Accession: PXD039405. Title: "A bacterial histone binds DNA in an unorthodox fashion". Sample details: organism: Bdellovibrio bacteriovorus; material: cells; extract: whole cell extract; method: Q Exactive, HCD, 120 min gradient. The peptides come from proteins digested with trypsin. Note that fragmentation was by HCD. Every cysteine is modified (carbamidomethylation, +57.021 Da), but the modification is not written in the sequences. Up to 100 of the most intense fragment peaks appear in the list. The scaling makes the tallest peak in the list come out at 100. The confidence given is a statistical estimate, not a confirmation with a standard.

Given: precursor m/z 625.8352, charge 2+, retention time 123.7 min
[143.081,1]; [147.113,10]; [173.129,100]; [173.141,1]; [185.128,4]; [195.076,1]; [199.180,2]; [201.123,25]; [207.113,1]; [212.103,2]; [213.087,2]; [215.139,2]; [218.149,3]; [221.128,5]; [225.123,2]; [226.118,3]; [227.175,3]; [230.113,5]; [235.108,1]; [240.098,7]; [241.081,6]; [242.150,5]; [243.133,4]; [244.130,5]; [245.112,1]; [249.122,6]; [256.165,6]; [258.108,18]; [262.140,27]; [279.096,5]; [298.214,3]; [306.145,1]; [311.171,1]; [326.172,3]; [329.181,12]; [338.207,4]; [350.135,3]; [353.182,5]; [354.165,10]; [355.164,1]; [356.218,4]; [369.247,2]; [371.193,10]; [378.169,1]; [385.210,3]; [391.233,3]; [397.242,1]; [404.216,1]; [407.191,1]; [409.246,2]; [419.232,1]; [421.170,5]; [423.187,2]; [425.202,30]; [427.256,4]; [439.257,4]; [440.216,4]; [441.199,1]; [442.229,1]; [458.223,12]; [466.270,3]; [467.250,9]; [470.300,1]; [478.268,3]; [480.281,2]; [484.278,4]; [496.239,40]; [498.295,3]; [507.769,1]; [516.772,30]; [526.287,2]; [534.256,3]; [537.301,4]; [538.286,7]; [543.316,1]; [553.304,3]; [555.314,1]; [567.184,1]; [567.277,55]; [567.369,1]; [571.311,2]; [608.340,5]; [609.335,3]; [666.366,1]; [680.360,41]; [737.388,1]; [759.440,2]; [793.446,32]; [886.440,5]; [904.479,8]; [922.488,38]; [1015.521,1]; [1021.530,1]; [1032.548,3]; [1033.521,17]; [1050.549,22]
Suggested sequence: SLQELLAAYDK (99%)
Modified residues: none; Formula: C56H91N13O19; Calculated mass: 1249.6554 Da; Mass error: +0.3 ppm; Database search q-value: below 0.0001; Source protein: Putative PmbA-related protein (Q9AG91); Protein's organism: Bdellovibrio bacteriovorus; Measured neutral mass: 1249.656 Da
Matched peaks: 143.081 (int(AA)) | 147.113 (y(1)+) | 173.129 (a(2)+) | 185.128 (int(LA)) | 199.180 (int(LL-CO)) | 201.123 (b(2)+) | 207.113 (int(AY-CO)) | 215.139 (int(EL-CO)) | 225.123 (int(EL-H2O)) | 227.175 (int(LL)) | 230.113 (int(QE-CO)) | 235.108 (int(AY)) | 240.098 (int(QE-H2O)) | 242.150 (int(LQ)) | 243.133 (int(EL)) | 244.130 (y(2)-H2O+) | 245.112 (y(2)-NH3+) | 256.165 (int(LAA)) | 258.108 (int(QE)) | 262.140 (y(2)+) | 279.096 (int(YD)) | 298.214 (int(LLA)) | 306.145 (int(AAY)) | 311.171 (b(3)-H2O+) | 329.181 (b(3)+) | 338.207 (int(ELL-H2O)) | 350.135 (int(AYD)) | 353.182 (int(LQE-H2O)) | 356.218 (int(ELL)) | 369.247 (int(LLAA)) | 371.193 (int(LQE)) | 407.191 (y(3)-H2O+) | 419.232 (int(LAAY)) | 421.170 (int(AAYD)) | 425.202 (y(3)+) | 427.256 (int(ELLA)) | 440.216 (b(4)-H2O+) | 441.199 (b(4)-NH3+) | 458.223 (b(4)+) | 484.278 (int(LQEL)) | 496.239 (y(4)+) | 516.772 (y(9)-H2O++) | 543.316 (a(5)+) | 567.277 (y(5)+) | 571.311 (b(5)+) | 680.360 (y(6)+) | 793.446 (y(7)+) | 904.479 (y(8)-H2O+) | 922.488 (y(8)+) | 1033.521 (y(9)-NH3+) | 1050.549 (y(9)+)